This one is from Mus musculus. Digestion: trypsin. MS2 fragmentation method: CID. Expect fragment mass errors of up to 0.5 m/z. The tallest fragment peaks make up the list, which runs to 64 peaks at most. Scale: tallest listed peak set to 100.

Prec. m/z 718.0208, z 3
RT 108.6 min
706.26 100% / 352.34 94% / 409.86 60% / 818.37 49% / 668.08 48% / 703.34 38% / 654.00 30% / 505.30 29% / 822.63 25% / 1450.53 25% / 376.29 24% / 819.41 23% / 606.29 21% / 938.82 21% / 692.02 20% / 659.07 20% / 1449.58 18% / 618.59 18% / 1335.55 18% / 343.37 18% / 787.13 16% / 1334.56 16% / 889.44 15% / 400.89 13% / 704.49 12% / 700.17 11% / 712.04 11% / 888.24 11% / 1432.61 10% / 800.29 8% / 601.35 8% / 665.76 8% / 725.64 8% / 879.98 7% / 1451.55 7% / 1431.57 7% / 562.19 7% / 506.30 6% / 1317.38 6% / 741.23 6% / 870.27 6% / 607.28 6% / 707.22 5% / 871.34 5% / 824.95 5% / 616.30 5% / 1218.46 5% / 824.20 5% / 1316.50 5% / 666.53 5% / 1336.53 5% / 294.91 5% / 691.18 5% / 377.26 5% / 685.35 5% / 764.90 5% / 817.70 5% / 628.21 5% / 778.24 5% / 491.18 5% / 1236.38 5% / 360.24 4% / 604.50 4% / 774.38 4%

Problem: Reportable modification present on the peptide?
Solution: Yes. What should be reported: a TMT 6/10/11-plex tag on K16.

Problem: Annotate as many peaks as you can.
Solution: y4 2+ = 352.34; y1 = 376.29; y1 13C = 377.26; y5 2+ = 409.86; b4-H2O = 491.18; y2 = 505.30; y2 13C = 506.30; b5-H2O = 562.19; y8 2+ = 601.35; y3 = 606.29; y3 13C = 607.28; b10 2+ = 618.59; y9 2+ = 665.76; b11 2+ = 668.08; y4-H2O = 685.35; b6-H2O = 691.18; y4 = 703.34; y4 13C = 704.49; prec-H2O 3+ = 712.04; b13-H2O 2+ = 764.90; y11 2+ = 787.13; y5 = 818.37; y5 13C = 819.41; y12 2+ = 822.63; y13 2+ = 888.24; y14 2+ = 938.82; b11-H2O = 1316.50; b11 = 1334.56; b12-H2O = 1431.57; b12 = 1449.58

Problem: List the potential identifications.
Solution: EFTMAEIEHFVDPTEK(+229.16)
Chance of being right: 99%
Also possible: none found

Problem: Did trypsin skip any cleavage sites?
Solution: The peptide contains none.

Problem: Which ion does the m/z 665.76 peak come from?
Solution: m/z 665.76: y9 2+, the last 9 residues (EHFVDPTEK), charge 2+.

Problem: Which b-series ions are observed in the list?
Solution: b10, b11 and b12.